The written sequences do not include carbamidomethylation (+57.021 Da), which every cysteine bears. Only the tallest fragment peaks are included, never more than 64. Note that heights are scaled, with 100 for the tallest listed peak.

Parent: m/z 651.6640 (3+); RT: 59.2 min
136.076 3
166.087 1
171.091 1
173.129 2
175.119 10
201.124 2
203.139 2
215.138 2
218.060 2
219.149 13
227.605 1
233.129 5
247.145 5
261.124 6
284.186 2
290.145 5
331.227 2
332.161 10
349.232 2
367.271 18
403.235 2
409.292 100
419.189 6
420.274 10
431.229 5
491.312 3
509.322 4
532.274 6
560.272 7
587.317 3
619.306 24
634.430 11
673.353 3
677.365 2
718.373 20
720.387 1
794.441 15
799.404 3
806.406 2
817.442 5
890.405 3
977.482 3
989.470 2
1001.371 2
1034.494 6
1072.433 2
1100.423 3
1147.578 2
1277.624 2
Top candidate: FVPYAVELGCVVSIEDR (secure)
Intensity explained: 38%; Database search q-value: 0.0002
Annotated peaks: imm Y (136.076), y1 (175.119), a2 (219.149), b2 (247.145), y2 (290.145), internal PYA (332.161), y3 (419.189), internal VPYA (431.229), y4 (532.274), internal PYAVE (560.272), y5 (619.306), internal PYAVEL (673.353), b6 (677.365), y6 (718.373), b7 (806.406), y7 (817.442), y8 (977.482), y9 (1034.494), y10 (1147.578)

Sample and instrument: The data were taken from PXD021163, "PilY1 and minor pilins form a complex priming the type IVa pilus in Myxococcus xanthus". Sample species: Myxococcus xanthus DK 1622. Sample conditions: strain: DK1622 derivative. The proteins had been digested by trypsin. The instrument was Q Exactive.